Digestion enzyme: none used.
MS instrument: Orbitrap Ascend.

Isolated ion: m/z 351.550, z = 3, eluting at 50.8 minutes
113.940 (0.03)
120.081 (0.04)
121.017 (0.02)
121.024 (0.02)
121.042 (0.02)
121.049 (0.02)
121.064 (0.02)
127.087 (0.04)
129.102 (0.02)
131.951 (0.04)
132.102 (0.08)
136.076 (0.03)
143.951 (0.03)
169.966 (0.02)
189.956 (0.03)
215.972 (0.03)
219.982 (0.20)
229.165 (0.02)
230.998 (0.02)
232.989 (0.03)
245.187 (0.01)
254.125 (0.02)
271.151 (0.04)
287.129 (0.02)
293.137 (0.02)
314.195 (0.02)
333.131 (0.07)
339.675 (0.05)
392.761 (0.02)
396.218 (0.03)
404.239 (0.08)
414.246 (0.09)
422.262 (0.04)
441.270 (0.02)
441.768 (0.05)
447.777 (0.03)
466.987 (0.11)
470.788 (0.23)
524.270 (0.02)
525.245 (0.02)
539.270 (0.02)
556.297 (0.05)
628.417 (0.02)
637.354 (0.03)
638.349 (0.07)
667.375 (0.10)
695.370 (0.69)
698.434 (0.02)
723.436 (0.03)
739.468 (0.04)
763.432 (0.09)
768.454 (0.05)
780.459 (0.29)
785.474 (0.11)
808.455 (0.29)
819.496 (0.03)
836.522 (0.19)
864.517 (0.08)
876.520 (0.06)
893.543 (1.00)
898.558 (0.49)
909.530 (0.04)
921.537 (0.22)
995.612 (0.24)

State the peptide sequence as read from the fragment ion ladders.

The precursor sits at m/z 351.550 with charge 3+, so the neutral mass is 1051.628 Da.

The y-ion series, read from the C-terminus, with a start of 19.018 (water plus a proton):
y1 132.102: +113.084 = L/I
y2 245.187: +113.085 = L/I
y? 628.417: +383.230 = a gap, not read here
y? 898.558: +270.141 = a gap that may be N + R (this step gives no order)
y? 995.612: +97.054 = P
Beyond the last y ion, up to the whole peptide (MH+): 57.02 = G

Reading the b ions from the N-terminus, with a proton (1.007) as the start:
b? 539.270: +538.263 = a gap, not read here
b? 695.370: +156.100 = R
b? 808.455: +113.085 = L/I
b? 921.537: +113.082 = L/I
Final b -> MH+ less water: 113.09 = L/I

Across the two ladders, b 539.270 to the complement of y 628.417: 114.04 = N

The steps fix GP<gap 270.141>NRLLL, where a mass stands for residues that they leave open. Any L could be I.

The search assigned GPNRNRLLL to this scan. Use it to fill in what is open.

The gap of 270.141 is NR, calculated 270.144.
Whole peptide: calculated 1051.625 Da, measured 1051.628.

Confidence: firm
Peak assignments: 127.087 [a(2)] | 132.102 [y(1)] | 245.187 [y(2)] | 339.675 [b(6)-17^2] | 392.761 [y(6)^2] | 396.218 [b(7)-17^2] | 441.270 [y(7)-17^2] | 539.270 [b(5)] | 628.417 [y(5)] | 638.349 [int(PNRNR)] | 667.375 [a(6)] | 695.370 [b(6)] | 780.459 [a(7)] | 808.455 [b(7)] | 893.543 [a(8)] | 898.558 [y(7)] | 921.537 [b(8)] | 995.612 [y(8)]